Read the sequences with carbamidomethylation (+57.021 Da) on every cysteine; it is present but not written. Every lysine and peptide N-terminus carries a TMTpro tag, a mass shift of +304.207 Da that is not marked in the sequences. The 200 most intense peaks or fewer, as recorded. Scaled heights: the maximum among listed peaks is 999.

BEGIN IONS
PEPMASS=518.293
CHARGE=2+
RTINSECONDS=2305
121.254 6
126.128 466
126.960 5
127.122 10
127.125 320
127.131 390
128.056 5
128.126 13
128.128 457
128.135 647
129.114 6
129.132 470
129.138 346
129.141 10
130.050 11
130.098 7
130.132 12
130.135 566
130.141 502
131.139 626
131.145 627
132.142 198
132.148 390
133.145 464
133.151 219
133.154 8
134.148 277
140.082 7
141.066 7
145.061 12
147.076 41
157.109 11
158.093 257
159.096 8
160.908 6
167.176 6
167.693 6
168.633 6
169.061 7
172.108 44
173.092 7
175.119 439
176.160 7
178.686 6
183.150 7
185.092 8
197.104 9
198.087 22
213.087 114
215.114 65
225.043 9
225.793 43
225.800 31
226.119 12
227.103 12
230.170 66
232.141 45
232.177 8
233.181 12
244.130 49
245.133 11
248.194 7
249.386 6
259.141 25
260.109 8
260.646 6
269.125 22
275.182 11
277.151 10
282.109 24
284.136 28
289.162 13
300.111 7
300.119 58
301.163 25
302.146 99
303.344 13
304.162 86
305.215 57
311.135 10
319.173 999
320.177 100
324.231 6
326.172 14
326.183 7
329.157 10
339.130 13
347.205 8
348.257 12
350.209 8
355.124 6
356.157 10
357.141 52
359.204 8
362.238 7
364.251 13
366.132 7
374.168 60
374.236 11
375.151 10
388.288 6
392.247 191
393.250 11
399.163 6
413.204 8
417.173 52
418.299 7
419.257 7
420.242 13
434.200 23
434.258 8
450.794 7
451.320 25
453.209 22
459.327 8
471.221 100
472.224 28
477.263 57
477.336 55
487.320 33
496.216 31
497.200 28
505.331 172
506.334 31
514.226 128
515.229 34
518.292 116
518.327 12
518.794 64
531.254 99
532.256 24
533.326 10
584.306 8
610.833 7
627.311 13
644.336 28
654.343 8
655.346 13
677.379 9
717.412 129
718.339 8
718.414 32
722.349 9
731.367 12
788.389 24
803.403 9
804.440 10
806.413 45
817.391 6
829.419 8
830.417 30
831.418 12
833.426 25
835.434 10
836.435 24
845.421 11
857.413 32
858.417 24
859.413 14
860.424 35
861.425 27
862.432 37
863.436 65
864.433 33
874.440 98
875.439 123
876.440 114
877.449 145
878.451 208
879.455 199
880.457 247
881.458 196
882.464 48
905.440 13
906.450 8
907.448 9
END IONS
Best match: SLPDSGR
Posterior probability: 98%
Modified residues: only the fixed ones
Formula: C37[13C]7H75N11[15N]2O15
Calculated mass: 1034.5681 Da
Share of listed intensity explained: 77%
Bonds covered: 6 of 6
Protein: Disks large-associated protein 3 (Dlgap3, P97838)
Precursor neutral mass: 1034.571 Da
Ions assigned: 126.13: reporter | 127.12: reporter | 127.13: reporter | 127.13: reporter | 128.13: reporter | 128.13: reporter | 128.14: reporter | 129.11: imm(R) | 129.13: reporter | 129.14: reporter | 129.14: reporter | 130.13: reporter | 130.14: reporter | 130.14: reporter | 131.14: reporter | 131.15: reporter | 132.14: reporter | 132.15: reporter | 133.15: reporter | 133.15: reporter | 133.15: reporter | 134.15: reporter | 145.06: SG internal | 157.11: y(1)-H2O | 158.09: y(1)-NH3 | 159.10: y(1)-NH3 isotope | 175.12: y(1) | 185.09: PD-CO internal | 213.09: PD internal | 215.11: y(2)-NH3 | 232.14: y(2) | 282.11: PDS-H2O internal | 300.12: PDS internal | 301.16: y(3)-H2O | 302.15: y(3)-NH3 | 305.22: cleaved tag | 319.17: y(3) | 320.18: y(3) isotope | 326.17: LPD internal | 357.14: PDSG internal | 364.25: a(1) | 392.25: b(1) | 393.25: b(1) isotope | 413.20: LPDS internal | 417.17: y(4)-NH3 | 434.20: y(4) | 477.34: a(2) | 487.32: b(2)-H2O | 505.33: b(2) | 506.33: b(2) isotope | 514.23: y(5)-NH3 | 515.23: y(5)-NH3 isotope | 518.29: precursor 2+ | 518.79: precursor 2+ isotope | 531.25: y(5) | 532.26: y(5) isotope | 627.31: y(6)-NH3 | 644.34: y(6) | 717.41: b(4) | 718.41: b(4) isotope | 804.44: b(5)

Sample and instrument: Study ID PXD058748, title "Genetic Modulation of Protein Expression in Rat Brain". The sample analysed here came from Rattus norvegicus. Sample conditions: material: whole brain. The enzyme used for digestion was trypsin. Spectra from Orbitrap Fusion, fragmentation method HCD.